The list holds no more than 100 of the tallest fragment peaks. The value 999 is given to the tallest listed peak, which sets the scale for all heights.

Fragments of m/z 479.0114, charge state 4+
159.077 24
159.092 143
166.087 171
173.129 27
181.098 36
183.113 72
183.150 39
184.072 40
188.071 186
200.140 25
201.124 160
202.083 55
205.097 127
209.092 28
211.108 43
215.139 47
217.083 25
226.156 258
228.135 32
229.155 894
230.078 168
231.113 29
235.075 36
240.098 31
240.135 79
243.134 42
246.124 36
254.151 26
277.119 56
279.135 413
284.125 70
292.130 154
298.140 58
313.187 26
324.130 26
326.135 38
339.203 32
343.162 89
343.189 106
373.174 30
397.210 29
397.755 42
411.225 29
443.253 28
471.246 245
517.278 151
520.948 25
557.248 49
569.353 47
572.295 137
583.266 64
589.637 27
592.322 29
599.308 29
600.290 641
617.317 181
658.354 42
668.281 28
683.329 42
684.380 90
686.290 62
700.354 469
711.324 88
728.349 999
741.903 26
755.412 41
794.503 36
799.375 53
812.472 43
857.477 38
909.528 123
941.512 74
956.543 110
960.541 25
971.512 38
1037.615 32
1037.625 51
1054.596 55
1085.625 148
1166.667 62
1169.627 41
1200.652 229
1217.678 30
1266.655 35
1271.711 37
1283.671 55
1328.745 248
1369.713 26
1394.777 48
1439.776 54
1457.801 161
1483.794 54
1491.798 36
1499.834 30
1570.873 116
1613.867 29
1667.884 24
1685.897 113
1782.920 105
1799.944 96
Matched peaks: immonium W = 159.092, a2 = 200.140, y1 = 205.097, b2-17 = 211.108, b2 = 228.135, y2 = 292.130, internal-PKS = 313.187, b3-17 = 326.135, b3 = 343.162, y6-17(2+) = 343.189, internal-EKD = 373.174, y4 = 517.278, y10-17(2+) = 592.322, y6-18 = 684.380, y9 = 1085.625, y10 = 1200.652, y11 = 1328.745, y12-18 = 1439.776, y12 = 1457.801, y13 = 1570.873, y14-18 = 1667.884, y14 = 1685.897, y15-17 = 1782.920, y15 = 1799.944
Peptide: LNDLEKDINRGKPKSW [0.99]
PTMs: none; Molecular formula: C84H137N25O26; Theoretical neutral mass: 1912.0167 Da; Precursor error: -0.1 ppm; Intensity explained: 24%; Bond coverage: 10 of 15; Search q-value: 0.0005; Protein match: TPR_REGION domain-containing protein (ddl-3, Q9XW00); Protein's organism: Caenorhabditis elegans; Neutral mass: 1912.016 Da

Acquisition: This sample is of Caenorhabditis elegans origin. Experimental condition: strain: syp-4::ha(ie29); gfp::cosa-1(meIs8); genotype: HA-tagged SYP-4, GFP-tagged COSA-1; material: meiotic nuclei from germline; time: young adult (48 hours after L1); medium: peptone-enriched nematode growth medium with E. coli OP50; treatment: bait: anti-HA antibody (SYP-4::HA); extract: anti-HA immunoprecipitation, in-gel digestion. Enzymatic digestion was performed using chymotrypsin.